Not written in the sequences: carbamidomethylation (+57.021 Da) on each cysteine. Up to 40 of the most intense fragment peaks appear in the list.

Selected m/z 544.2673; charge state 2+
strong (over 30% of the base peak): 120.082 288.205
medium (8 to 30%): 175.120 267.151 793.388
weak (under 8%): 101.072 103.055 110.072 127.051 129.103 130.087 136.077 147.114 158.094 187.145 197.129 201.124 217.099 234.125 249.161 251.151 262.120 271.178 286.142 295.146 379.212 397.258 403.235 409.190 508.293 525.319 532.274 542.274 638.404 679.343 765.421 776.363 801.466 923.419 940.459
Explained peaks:
175.120	y1
288.205	y2
403.235	y3
532.274	y4
679.343	y5
793.388	y6
940.459	y7
295.146	b2
409.190	b3
158.094	y1-NH3
271.178	y2-NH3
776.363	y6-NH3
267.151	a2
234.125	int. FN-CO
262.120	int. FN
120.082	Imm-F
Sequences that fit: {"FFNFEDIR": "99%"}
Modifications: none | Chemical formula: C52H70N12O14 | Precursor error: +6.1 ppm | Protein's organism: Candida albicans | Stretches of unproven order: none

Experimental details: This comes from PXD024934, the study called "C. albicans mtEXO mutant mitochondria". The sample under study is from Candida albicans. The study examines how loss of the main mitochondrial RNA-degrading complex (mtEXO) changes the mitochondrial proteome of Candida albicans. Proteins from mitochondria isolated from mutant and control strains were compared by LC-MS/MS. Enzymatic digestion was performed using trypsin. Data were collected with HCD fragmentation on LTQ Orbitrap Elite.